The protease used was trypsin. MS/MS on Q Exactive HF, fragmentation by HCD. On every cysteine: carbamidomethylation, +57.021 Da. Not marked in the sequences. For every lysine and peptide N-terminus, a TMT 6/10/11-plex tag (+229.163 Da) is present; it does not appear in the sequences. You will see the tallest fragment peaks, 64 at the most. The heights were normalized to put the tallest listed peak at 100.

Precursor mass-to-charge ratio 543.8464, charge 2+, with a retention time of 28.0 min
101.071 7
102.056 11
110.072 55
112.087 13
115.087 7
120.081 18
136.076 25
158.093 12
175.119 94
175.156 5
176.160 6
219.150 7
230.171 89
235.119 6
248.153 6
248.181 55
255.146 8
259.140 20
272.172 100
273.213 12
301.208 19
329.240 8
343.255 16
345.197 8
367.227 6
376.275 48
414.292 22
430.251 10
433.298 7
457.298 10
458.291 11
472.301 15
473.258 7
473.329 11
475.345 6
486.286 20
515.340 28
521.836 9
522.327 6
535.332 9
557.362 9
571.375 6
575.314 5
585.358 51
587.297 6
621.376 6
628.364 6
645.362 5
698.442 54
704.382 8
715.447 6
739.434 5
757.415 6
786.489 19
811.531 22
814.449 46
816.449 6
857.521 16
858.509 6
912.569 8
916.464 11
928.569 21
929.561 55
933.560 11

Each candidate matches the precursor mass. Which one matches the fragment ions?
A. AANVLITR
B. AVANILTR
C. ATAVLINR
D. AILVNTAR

A. The matched b and y ions number 9 for A, 7 for B, 5 for C and 5 for D.

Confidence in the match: 99%
Ion assignments: y1 175.119 | y6 715.447 | y7 786.489 | b1 301.208 | b3 486.286 | b4 585.358 | b5 698.442 | b6 811.531 | b7 912.569 | y1-17 158.093 | y2-17 259.140 | a1 273.213 | a3 458.291 | a4 557.362 | precursor-17^2 535.332 | R-17 immonium 112.087 | whole tag 230.171